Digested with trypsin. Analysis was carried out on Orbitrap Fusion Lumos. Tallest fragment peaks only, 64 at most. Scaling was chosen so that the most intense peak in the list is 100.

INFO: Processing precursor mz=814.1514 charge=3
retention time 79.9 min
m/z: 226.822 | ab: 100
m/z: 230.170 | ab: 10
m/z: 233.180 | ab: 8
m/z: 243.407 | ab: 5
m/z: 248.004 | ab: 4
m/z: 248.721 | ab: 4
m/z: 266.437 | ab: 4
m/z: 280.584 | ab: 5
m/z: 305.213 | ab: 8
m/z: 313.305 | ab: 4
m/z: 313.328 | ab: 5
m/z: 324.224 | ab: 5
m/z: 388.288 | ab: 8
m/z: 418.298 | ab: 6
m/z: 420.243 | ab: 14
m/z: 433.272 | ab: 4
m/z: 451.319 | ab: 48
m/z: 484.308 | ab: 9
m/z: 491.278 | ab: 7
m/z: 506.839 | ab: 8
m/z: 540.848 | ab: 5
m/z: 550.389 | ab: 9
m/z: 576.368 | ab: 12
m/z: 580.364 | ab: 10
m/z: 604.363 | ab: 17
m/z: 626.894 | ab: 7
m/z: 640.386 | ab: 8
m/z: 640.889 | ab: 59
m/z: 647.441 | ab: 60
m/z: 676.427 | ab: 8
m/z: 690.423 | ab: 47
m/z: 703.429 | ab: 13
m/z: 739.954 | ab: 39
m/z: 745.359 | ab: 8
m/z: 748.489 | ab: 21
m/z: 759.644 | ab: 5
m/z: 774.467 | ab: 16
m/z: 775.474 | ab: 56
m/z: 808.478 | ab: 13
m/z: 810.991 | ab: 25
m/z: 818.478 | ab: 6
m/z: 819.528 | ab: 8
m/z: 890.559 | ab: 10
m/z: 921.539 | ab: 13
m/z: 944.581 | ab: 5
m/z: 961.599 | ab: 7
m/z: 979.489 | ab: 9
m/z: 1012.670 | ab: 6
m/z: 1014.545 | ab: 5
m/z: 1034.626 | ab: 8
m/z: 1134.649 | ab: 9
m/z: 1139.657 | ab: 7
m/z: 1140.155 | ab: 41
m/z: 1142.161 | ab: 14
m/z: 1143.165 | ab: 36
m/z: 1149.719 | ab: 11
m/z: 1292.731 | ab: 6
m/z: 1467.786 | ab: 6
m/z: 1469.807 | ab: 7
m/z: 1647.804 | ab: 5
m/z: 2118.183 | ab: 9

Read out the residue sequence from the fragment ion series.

Neutral precursor mass: 2439.432 Da, from m/z 814.1514 at charge 3+.

For the y series, read from the C-terminus and start from water plus a proton (19.018):
y1 451.319: +432.301 = K(+304.21)
y2 580.364: +129.045 = E
y3 1012.670: +432.306 = K(+304.21)
y4 1149.719: +137.049 = H
Subtracting the last y ion from MH+: 1290.72 = residues left unassigned

b ions, from the N-terminus, starting at a proton (1.007):
b1 420.243: +419.236 = D with the terminal +304.21
b2 491.278: +71.035 = A
b3 604.363: +113.085 = L/I
b4 703.429: +99.066 = V
b5 774.467: +71.038 = A
b6 921.539: +147.072 = F
b7 1034.626: +113.087 = L/I

Given the precursor mass, the b ion at 1034.626 and the y ion at 1149.719 break bonds that are 257.10 apart: a mass that would fit A + W, or E + Q

Reading, N- to C-terminus: (tmtpro)-DALVAFL{257.10}HK(tmtpro)EK(tmtpro) (unresolved stretches are given as masses). L stands for leucine or isoleucine, which have the same mass.

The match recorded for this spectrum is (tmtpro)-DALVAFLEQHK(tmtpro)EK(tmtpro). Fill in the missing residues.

257.10: EQ, 257.101 by calculation
The peptide's calculated mass is 2439.431 Da.

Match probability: 0.99
Assigned peaks: 305.213 [intact tag] | 420.243 [b1] | 451.319 [y1] | 491.278 [b2] | 506.839 [y3++] | 576.368 [a3] | 580.364 [y2] | 604.363 [b3] | 703.429 [b4] | 774.467 [b5] | 808.478 [parent-NH3+++] | 921.539 [b6] | 1012.670 [y3] | 1034.626 [b7] | 1149.719 [y4]
Probable co-eluting peptide: (tmtpro)-TK(tmtpro)ELAEVVAAATPVK(tmtpro)/3 at m/z 813.84, with 550.389 [y2] | 647.441 [y3] | 748.489 [y4] | 819.528 [y5] | 890.559 [y6] | 961.599 [y7]